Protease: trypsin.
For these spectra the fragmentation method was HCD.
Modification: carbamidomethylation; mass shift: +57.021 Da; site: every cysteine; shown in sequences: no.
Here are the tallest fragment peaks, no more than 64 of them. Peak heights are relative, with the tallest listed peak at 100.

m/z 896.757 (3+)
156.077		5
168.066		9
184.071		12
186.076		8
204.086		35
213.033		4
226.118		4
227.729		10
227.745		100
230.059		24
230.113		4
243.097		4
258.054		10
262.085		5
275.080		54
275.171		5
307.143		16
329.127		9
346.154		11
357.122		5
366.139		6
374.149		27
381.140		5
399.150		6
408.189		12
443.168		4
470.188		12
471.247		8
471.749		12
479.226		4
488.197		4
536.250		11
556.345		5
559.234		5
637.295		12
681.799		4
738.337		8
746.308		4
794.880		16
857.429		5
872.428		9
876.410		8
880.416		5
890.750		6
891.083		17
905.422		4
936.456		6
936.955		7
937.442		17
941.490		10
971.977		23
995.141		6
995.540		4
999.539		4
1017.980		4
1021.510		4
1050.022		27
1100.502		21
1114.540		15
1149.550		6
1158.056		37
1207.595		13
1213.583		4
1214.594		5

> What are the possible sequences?
1. CNVSEGVAQCTRIIYGGSVTGATCK | 0.99

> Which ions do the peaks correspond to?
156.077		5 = none
168.066		9 = none
184.071		12 = none
186.076		8 = none
204.086		35 = none
213.033		4 = none
226.118		4 = none
227.729		10 = none
227.745		100 = none
230.059		24 = none
230.113		4 = internal TGA
243.097		4 = none
258.054		10 = b2-17
262.085		5 = internal CT
275.080		54 = b2
275.171		5 = none
307.143		16 = y2
329.127		9 = none
346.154		11 = a3
357.122		5 = b3-17
366.139		6 = none
374.149		27 = b3
381.140		5 = none
399.150		6 = none
408.189		12 = y3
443.168		4 = b4-18
470.188		12 = none
471.247		8 = none
471.749		12 = none
479.226		4 = y4
488.197		4 = none
536.250		11 = y5
556.345		5 = none
559.234		5 = none
637.295		12 = y6
681.799		4 = b12^2
738.337		8 = b13^2
746.308		4 = b7
794.880		16 = b14^2
857.429		5 = none
872.428		9 = y16^2
876.410		8 = b15^2
880.416		5 = y9
890.750		6 = precursor-18^3
891.083		17 = precursor-17^3
905.422		4 = none
936.456		6 = y17^2
936.955		7 = y17^2+i
937.442		17 = y10
941.490		10 = none
971.977		23 = y18^2
995.141		6 = none
995.540		4 = none
999.539		4 = none
1017.980		4 = b19-17^2
1021.510		4 = y19^2
1050.022		27 = y20^2
1100.502		21 = y11
1114.540		15 = y21^2
1149.550		6 = y22-17^2
1158.056		37 = y22^2
1207.595		13 = y23^2
1213.583		4 = y12
1214.594		5 = y12+i

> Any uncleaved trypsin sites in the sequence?
Missed cleavages: 1; C-terminal to R12.

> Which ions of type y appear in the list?
y2, y3, y4, y5, y6, y9, y10, y11, y12, y16, y17, y18, y19, y20, y21, y22 and y23.

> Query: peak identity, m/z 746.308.
m/z 746.308 = b7; the first 7 residues (CNVSEGV), charge 1+.

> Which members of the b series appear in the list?
b2, b3, b7, b12, b13, b14 and b15.